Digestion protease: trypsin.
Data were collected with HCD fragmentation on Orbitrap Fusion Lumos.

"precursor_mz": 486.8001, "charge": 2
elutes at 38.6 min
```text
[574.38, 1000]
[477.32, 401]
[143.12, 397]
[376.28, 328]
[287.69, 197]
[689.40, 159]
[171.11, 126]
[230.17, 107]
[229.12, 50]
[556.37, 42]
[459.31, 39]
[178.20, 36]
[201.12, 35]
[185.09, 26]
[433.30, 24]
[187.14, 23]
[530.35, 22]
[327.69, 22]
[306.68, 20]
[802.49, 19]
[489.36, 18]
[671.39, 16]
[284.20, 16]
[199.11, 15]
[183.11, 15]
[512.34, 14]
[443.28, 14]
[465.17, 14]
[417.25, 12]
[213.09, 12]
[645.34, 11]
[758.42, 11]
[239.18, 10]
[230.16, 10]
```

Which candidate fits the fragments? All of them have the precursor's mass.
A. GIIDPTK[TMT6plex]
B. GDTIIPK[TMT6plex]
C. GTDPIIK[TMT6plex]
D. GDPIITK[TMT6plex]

The answer is A. The b and y ion matches total 7 for A, 1 for B, 2 for C and 2 for D.

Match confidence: firm
Assignments: 376.28 y1, 477.32 y2, 574.38 y3, 689.40 y4, 802.49 y5, 171.11 b2, 284.20 b3, 459.31 y2-H2O, 556.37 y3-H2O, 671.39 y4-H2O, 143.12 a2, 185.09 internal DP-CO, 199.11 internal PT, 201.12 internal ID-CO, 213.09 internal DP, 229.12 internal ID, 230.17 whole tag